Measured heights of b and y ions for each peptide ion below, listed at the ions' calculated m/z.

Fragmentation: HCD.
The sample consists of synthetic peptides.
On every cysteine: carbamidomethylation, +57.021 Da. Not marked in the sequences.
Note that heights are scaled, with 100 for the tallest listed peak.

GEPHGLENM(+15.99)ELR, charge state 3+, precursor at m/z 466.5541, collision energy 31
175.12 75 y1
187.07 73 b2
282.64 5 y4++
288.20 100 y2
339.67 5 y5++
417.25 91 y3
417.69 6 b8++
421.18 14 b4
478.20 11 b5
557.77 44 y9++
564.28 42 y4
591.29 39 b6
606.30 23 y10++
678.32 23 y5
720.33 27 b7
807.37 11 y6
834.37 16 b8
920.45 6 y7
977.47 38 y8

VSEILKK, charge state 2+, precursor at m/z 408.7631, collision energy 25
147.11 11 y1
187.11 25 b2
275.21 9 y2
315.71 3 y5++
316.15 5 b3
359.23 22 y6++
388.29 11 y3
429.23 4 b4
501.38 16 y4
542.32 2 b5
630.42 44 y5
717.45 100 y6

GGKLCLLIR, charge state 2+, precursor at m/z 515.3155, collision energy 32
115.05 2 b2
175.12 27 y1
243.15 20 b3
288.20 11 y2
356.23 37 b4
394.25 1 y6++
401.29 14 y3
458.29 32 y7++
486.80 12 y8++
514.37 23 y4
516.26 7 b5
629.34 4 b6
674.40 100 y5
742.43 5 b7
787.49 86 y6
855.51 2 b8
915.58 2 y7

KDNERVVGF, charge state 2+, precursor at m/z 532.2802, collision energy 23
166.09 12 y1
223.11 20 y2
244.13 19 b2
322.18 10 y3
358.17 1 b3
371.70 5 b6++
421.23 100 b7++
449.74 32 b8++
487.21 6 b4
577.35 11 y5
643.32 4 b5
706.39 5 y6
742.38 9 b6
820.43 26 y7
841.45 8 b7
898.47 3 b8
935.46 72 y8

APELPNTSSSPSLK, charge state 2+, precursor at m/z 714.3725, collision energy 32
147.11 4 y1
169.10 26 b2
260.20 3 y2
298.14 83 b3
347.23 1 y3
411.22 23 b4
444.28 21 y4
509.26 18 y10++
531.31 6 y5
565.81 7 y11++
618.35 5 y6
678.85 9 y13++
705.38 9 y7
806.43 7 y8
920.47 8 y9
1017.52 100 y10
1130.61 9 y11
1259.65 7 y12

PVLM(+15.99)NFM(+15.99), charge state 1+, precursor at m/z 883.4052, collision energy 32
166.05 44 y1
197.13 87 b2
310.21 85 b3
313.12 71 y2
427.16 34 y3
457.25 100 b4
571.29 37 b5
574.20 26 y4
687.28 25 y5
718.36 29 b6

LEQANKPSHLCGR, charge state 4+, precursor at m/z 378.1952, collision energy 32
175.12 15 y1
232.14 10 y2
253.13 6 y4++
321.66 46 y5++
356.85 4 y9+++
365.18 26 y6++
392.17 67 y3
413.70 63 y7++
423.22 3 y11+++
477.75 26 y8++
505.26 100 y4
534.77 8 y9++
570.29 18 y10++
642.31 25 y5
729.35 41 y6
826.40 99 y7

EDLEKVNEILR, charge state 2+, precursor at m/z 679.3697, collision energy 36
175.12 29 y1
245.08 52 b2
288.20 9 y2
358.16 16 b3
401.29 16 y3
436.27 21 y7++
487.20 5 b4
500.79 5 y8++
530.33 12 y4
557.33 8 y9++
614.85 5 y10++
644.37 75 y5
714.37 4 b6
743.44 100 y6
828.41 1 b7
871.54 70 y7
957.45 1 b8
1000.58 42 y8
1113.66 7 y9
1228.69 1 y10

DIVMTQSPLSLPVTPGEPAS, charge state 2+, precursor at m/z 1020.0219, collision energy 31
177.09 5 y2
229.12 10 b2
274.14 100 y3
328.19 21 b3
403.18 3 y4
459.23 7 b4
557.26 99 y6
560.27 7 b5
658.30 32 y7
688.33 5 b6
757.37 8 y8
775.37 20 b7
854.43 31 y9
872.42 1 b8
967.51 4 y10
985.50 3 b9
1054.54 5 y11
1072.53 3 b10
1167.63 7 y12
1185.62 3 b11
1264.68 2 y13